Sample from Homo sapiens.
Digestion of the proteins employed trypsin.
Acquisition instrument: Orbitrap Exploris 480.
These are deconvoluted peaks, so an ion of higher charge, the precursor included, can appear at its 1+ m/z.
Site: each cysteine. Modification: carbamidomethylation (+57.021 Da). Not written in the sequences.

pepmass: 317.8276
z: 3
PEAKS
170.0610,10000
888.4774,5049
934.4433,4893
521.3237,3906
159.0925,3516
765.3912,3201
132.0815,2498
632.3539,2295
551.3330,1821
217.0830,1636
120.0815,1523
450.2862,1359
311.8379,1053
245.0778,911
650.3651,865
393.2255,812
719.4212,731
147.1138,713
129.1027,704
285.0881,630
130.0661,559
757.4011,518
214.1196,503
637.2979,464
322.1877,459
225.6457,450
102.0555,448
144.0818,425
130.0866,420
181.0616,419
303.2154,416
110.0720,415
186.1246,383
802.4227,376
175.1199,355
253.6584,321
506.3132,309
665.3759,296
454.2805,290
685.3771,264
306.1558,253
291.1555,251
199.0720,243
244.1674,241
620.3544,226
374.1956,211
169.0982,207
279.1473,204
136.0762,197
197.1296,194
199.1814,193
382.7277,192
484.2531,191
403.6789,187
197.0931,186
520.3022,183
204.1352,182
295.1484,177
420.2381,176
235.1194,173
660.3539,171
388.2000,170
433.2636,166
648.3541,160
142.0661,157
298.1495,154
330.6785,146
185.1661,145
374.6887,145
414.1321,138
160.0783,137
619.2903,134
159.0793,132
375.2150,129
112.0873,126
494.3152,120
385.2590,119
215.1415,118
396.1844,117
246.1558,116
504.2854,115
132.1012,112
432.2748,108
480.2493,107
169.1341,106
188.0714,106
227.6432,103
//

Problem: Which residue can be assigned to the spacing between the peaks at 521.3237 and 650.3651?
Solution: Observed 129.0414, residue mass 129.0426, matched to glutamate (E).

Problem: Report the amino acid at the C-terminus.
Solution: Lysine, i.e. K.

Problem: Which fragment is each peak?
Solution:
102.0555 imm(E)
112.0873 imm(R-NH3)
120.0815 imm(F)
129.1027 y1-H2O
130.0866 y1-NH3
147.1138 y1
159.0925 imm(W)
225.6457 y3(2+)
303.2154 y2
374.1956 y6-H2O(2+)
374.6887 y6-NH3(2+)
375.2150 internal-AFR
432.2748 y3-H2O
433.2636 y3-NH3
450.2862 y3
521.3237 y4
632.3539 y5-H2O
650.3651 y5
765.3912 y6

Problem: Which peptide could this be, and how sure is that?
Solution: WDEAFRK, high, 99%

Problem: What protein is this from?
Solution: DNA repair nuclease/redox regulator APEX1 (APEX1, P27695), residues 188 to 194.

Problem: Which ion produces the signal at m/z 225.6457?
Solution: The ion y3(2+) gives the peak at m/z 225.6457; it corresponds to the last 3 residues (FRK), charge 2+.

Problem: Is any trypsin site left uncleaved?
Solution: 1, located after R6.

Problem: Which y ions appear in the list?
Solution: y1, y2, y3, y4, y5 and y6.